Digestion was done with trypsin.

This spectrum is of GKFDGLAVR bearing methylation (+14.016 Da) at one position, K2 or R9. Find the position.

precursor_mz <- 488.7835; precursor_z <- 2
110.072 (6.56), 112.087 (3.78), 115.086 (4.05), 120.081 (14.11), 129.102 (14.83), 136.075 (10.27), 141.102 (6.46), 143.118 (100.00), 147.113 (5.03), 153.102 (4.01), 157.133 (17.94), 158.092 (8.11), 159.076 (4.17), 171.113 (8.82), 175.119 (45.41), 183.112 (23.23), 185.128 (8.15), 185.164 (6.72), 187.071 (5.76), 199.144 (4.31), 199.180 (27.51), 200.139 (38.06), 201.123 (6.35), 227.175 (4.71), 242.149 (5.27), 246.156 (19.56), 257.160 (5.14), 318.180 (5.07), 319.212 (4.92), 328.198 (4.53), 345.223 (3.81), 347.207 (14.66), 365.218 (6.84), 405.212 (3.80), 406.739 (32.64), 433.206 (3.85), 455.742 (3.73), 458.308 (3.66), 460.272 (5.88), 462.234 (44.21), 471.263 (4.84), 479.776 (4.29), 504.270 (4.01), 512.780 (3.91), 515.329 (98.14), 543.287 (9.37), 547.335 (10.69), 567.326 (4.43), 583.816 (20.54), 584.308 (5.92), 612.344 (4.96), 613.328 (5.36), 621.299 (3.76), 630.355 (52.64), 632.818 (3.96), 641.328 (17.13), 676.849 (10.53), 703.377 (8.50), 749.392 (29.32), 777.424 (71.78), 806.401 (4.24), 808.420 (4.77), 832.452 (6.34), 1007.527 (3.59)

Placement on K2 fits y5 at 515.329, y6 at 630.355 and y7 at 777.424; placement on R9 does not. So it is K2: GK[Methyl]FDGLAVR.

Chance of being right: 90%
Fragment ions:
143.118 → internal GL-28
515.329 → y5
777.424 → y7
630.355 → y6
175.119 → y1
462.234 → b4
200.139 → b2
183.112 → b2-17
157.133 → internal LA-28
347.207 → b3
120.081 → imm F
171.113 → internal GL
703.377 → b7
185.128 → internal LA
158.092 → y1-17
460.272 → y8^2
613.328 → y6-17
242.149 → internal GLA
257.160 → y2-17
612.344 → y6-18
319.212 → a3
328.198 → y3-17
479.776 → precursor-18^2
433.206 → internal FDGL
345.223 → y3
405.212 → internal K[Methyl]FD
112.087 → imm R-17
458.308 → y4